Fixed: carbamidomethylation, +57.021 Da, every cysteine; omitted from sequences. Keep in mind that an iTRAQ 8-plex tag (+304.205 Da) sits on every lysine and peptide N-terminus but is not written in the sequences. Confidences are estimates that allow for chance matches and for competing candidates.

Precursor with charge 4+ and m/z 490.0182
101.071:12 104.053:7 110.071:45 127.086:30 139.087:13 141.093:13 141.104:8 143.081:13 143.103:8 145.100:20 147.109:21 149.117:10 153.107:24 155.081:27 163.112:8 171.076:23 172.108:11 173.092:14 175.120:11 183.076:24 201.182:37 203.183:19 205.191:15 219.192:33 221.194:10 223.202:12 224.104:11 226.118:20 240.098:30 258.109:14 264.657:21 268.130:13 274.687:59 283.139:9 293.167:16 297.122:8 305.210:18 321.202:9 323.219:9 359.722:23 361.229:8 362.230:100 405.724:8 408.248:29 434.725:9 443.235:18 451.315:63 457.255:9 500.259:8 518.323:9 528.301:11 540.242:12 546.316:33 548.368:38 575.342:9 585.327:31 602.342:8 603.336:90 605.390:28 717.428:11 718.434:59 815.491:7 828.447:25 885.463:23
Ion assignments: y1 +K 451.315, y2 +P 548.368, y2 2+ 274.687, y3 +G 605.390, y4 +P(ox) 718.434, y4 2+ 359.722, y5 +P 815.491, y5 2+ 408.248, b1 +G 362.230, b3 +PS 546.316, b4 +G 603.336, b6 +PQ 828.447, b7 +G 885.463, b3-H2O 528.301, b4-H2O 585.327, a3 518.323, a4 575.342, int. GP-CO 127.086, int. GP(ox)-CO 143.081, int. GP 155.081, int. GP(ox) 171.076, int. PQ 226.118, int. GP(ox)S-H2O 240.098, int. GP(ox)S 258.109, int. GPP(ox) 268.130, int. GPQ 283.139, immonium Q 101.071, cleaved tag 305.210
Top hit: GPSGPQGP(ox)SGPP(ox)GPK
Posterior probability: 0.70

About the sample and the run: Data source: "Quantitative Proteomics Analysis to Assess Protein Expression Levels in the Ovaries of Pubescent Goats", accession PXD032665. The sample is from Capra hircus. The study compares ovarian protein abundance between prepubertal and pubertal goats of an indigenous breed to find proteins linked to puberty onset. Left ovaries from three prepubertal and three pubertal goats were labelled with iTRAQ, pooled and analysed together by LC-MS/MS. Recorded for this sample: strain: Anhui white goat; material: ovary; itraq mix: prepubertal and pubertal ovaries. Digestion protease: trypsin. Instrument = Q Exactive HF.